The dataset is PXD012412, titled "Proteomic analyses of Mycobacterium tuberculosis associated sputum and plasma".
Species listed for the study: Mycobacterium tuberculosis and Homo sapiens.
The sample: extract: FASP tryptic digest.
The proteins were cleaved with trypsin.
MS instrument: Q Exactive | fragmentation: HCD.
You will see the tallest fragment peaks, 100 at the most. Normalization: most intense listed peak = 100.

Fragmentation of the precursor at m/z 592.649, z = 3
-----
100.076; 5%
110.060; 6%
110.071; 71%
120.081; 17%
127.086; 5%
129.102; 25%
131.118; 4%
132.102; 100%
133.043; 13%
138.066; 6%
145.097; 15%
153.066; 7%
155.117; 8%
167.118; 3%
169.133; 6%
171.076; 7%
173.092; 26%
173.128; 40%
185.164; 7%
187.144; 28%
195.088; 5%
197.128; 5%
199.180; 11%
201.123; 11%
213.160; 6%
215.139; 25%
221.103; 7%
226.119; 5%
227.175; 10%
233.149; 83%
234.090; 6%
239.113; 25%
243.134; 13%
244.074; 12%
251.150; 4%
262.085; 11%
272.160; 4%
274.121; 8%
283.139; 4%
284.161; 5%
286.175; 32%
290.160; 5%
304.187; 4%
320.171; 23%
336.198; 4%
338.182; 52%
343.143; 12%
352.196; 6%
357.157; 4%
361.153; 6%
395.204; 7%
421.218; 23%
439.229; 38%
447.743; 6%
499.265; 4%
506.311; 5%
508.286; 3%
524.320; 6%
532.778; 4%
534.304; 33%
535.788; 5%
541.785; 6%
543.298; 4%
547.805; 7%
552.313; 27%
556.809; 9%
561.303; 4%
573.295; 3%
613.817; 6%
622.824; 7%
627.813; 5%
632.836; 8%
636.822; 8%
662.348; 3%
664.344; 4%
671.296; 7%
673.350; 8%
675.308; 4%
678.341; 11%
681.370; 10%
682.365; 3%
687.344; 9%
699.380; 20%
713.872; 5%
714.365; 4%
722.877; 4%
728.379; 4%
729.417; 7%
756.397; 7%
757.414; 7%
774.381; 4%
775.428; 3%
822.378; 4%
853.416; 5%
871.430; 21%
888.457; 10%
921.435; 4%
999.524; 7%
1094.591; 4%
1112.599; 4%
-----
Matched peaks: y1+ +L = 132.102 | y2+ +T = 233.149 | y3+ +A = 304.187 | b2+ +SL = 201.123 | b3+ +H = 338.182 | b4+ +T = 439.229 | b5+ +L = 552.313 | b6+ +F = 699.380 | b7+ +G = 756.397 | b8+ +D = 871.430 | b9+ +K = 999.524 | b10+ +L = 1112.599 | b10++ = 556.809 | b11++ +C(cam) = 636.822 | b12++ +T = 687.344 | y2-H2O+ = 215.139 | y3-H2O+ = 286.175 | b3-H2O+ = 320.171 | b4-H2O+ = 421.218 | b5-H2O+ = 534.304 | b6-H2O+ = 681.370 | b8-H2O+ = 853.416 | b10-H2O+ = 1094.591 | b10-H2O++ = 547.805 | b11-H2O++ = 627.813 | b12-H2O++ = 678.341 | a2+ = 173.128 | a5+ = 524.320 | internal-AT-CO = 145.097 | internal-AT = 173.092 | internal-HT-H2O = 221.103 | internal-C(cam)T-CO = 234.090 | internal-HT = 239.113 | internal-C(cam)T-H2O = 244.074 | internal-LH = 251.150 | internal-C(cam)T = 262.085 | internal-TVA = 272.160 | internal-LC(cam) = 274.121 | internal-C(cam)TV-H2O = 343.143 | internal-LHT = 352.196 | internal-C(cam)TV = 361.153 | internal-HTLF = 499.265 | immonium H = 110.071 | immonium F = 120.081 | immonium C(cam) = 133.043
Putative peptide: SLHTLFGDKLC(cam)TVATL [0.99]
Theoretical neutral mass: 1774.9288 Da; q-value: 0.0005; Neutral mass: 1774.925 Da; Stretches of unproven order: S1-L2